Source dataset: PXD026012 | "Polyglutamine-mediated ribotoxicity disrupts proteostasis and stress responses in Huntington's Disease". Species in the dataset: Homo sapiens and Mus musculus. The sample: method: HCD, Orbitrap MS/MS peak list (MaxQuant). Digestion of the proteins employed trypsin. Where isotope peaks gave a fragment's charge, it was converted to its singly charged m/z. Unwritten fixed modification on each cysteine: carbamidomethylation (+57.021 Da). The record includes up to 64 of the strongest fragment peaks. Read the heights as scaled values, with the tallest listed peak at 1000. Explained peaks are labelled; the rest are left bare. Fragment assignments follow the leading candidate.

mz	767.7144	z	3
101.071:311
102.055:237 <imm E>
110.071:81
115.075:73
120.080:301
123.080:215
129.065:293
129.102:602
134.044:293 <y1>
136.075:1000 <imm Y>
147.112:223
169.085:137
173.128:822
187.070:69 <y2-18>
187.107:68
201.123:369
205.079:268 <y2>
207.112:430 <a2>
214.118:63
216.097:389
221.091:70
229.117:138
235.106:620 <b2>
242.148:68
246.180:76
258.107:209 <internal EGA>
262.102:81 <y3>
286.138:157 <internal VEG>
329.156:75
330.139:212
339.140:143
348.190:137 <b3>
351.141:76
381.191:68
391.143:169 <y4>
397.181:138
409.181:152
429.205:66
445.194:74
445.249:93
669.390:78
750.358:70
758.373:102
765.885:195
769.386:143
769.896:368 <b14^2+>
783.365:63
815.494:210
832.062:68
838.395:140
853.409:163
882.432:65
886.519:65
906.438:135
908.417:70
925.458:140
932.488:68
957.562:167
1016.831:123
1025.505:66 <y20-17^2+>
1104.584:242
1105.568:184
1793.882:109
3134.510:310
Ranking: {"AYLSEGPYYVKPVATTAVEGAD": "90%"}
Mods: none
Molecular formula: C105H157N23O35
Precursor error: +0.1 ppm
Share of listed intensity explained: 33%
Backbone bonds with an ion: 7 of 21
Protein match: 26S proteasome non-ATPase regulatory subunit 5 (Psmd5, Q8BJY1)
Position in protein: 483-504
Taxon: Mus musculus
Measured neutral mass: 2300.121 Da